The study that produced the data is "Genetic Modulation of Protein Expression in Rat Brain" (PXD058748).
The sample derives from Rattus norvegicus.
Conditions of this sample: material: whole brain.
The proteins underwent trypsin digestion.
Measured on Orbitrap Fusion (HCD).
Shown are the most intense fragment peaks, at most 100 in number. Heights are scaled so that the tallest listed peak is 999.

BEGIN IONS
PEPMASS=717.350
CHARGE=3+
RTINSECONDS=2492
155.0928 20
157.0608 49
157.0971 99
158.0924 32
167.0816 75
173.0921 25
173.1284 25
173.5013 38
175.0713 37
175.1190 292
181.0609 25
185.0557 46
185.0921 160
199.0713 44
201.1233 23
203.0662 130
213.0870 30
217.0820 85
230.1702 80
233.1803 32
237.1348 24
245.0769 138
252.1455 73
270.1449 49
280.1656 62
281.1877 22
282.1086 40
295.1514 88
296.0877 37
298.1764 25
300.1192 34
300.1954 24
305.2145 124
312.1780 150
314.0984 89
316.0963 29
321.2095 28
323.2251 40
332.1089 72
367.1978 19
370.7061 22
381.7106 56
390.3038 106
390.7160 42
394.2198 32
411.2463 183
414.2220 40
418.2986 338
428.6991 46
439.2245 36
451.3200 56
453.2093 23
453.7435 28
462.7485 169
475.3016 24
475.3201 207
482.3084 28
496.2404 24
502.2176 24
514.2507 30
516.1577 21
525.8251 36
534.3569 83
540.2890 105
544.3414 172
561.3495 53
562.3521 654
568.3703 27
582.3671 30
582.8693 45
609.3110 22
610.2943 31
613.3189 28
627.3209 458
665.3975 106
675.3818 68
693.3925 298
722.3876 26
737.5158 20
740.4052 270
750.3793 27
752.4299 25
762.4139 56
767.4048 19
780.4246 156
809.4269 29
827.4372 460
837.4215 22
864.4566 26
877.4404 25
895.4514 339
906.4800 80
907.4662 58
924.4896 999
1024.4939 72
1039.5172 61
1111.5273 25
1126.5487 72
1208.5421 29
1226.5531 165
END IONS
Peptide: [TMTpro]-IGSMSDESDPSLSEVHR (prob. 99%)
Theoretical neutral mass: 2149.0282 Da | Bonds covered: 16 of 16 | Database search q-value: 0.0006 | Protein: Kinesin family member 21A (Predicted), isoform CRA_b (Kif21a_predicted, A6K7Q4)
Fragment ions: 175.1190 y1 | 312.1780 y2 | 411.2463 y3 | 540.2890 y4 | 627.3209 y5 | 740.4052 y6 | 370.7061 y6(2+) | 827.4372 y7 | 414.2220 y7(2+) | 924.4896 y8 | 462.7485 y8(2+) | 1039.5172 y9 | 1126.5487 y10 | 418.2986 b1 | 475.3201 b2 | 562.3521 b3 | 693.3925 b4 | 780.4246 b5 | 895.4514 b6 | 1024.4939 b7 | 1111.5273 b8 | 1226.5531 b9 | 158.0924 y1-NH3 | 295.1514 y2-NH3 | 394.2198 y3-NH3 | 609.3110 y5-H2O | 610.2943 y5-NH3 | 722.3876 y6-H2O | 809.4269 y7-H2O | 906.4800 y8-H2O | 907.4662 y8-NH3 | 453.7435 y8-H2O(2+) | 544.3414 b3-H2O | 675.3818 b4-H2O | 762.4139 b5-H2O | 877.4404 b6-H2O | 1208.5421 b9-H2O | 390.3038 a1 | 534.3569 a3 | 665.3975 a4 | 752.4299 a5 | 157.0971 internal PS-CO | 167.0816 internal PS-H2O | 173.1284 internal SL-CO | 175.0713 internal SD-CO | 185.0557 internal SD-H2O | 185.0921 internal PS | 199.0713 internal ES-H2O | 201.1233 internal SL | 203.0662 internal SD | 213.0870 internal DP | 217.0820 internal ES | 237.1348 internal VH | 245.0769 internal DE | 280.1656 internal PSL-H2O | 282.1086 internal SDP-H2O | 298.1764 internal PSL | 300.1192 internal SDP | 314.0984 internal SDE-H2O | 332.1089 internal SDE | 453.2093 internal SEVH | 514.2507 internal PSLSE | 613.3189 internal PSLSEV | 305.2145 tag ion